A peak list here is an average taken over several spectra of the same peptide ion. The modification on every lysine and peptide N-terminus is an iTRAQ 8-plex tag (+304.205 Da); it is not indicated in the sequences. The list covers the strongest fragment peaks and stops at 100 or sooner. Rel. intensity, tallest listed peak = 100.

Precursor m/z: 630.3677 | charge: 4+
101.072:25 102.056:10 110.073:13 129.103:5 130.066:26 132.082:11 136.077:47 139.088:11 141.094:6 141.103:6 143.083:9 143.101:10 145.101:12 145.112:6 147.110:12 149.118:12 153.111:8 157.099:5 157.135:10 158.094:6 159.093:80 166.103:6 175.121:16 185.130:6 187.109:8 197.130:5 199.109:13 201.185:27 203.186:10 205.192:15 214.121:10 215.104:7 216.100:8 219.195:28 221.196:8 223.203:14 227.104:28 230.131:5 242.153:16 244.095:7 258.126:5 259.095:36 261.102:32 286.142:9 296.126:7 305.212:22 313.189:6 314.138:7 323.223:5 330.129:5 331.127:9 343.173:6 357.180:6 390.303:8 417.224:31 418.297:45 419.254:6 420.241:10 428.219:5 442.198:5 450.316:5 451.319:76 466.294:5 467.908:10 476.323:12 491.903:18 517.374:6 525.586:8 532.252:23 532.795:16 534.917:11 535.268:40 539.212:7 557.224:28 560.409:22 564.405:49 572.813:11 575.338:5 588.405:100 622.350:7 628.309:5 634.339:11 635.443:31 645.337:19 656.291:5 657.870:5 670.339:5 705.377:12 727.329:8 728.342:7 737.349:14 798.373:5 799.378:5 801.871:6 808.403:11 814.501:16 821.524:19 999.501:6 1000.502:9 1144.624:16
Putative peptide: IGLPESQDVAAALQWAIK 90%
PTMs: only the fixed ones
Intensity explained: 42%
Protein's organism: Escherichia coli
What each peak is: Q immonium = 101.072, E immonium = 102.056, W immonium = 159.093, AAA internal = 214.121, VAA internal = 242.153, DVA internal = 286.142, PES-H2O internal = 296.126, intact tag = 305.212, ALQ internal = 313.189, PES internal = 314.138, SQD internal = 331.127, DVAA internal = 357.180, a1 = 390.303, b1 = 418.297, PESQ internal = 442.198, y1 = 451.319, PESQD internal = 557.224, a3 = 560.409, y2 = 564.405, b3 = 588.405, y3 = 635.443, PESQDV internal = 656.291, b5 = 814.501, y4 = 821.524, b8 = 1144.624

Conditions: Sample source (organism): Escherichia coli. Fragmentation type: HCD.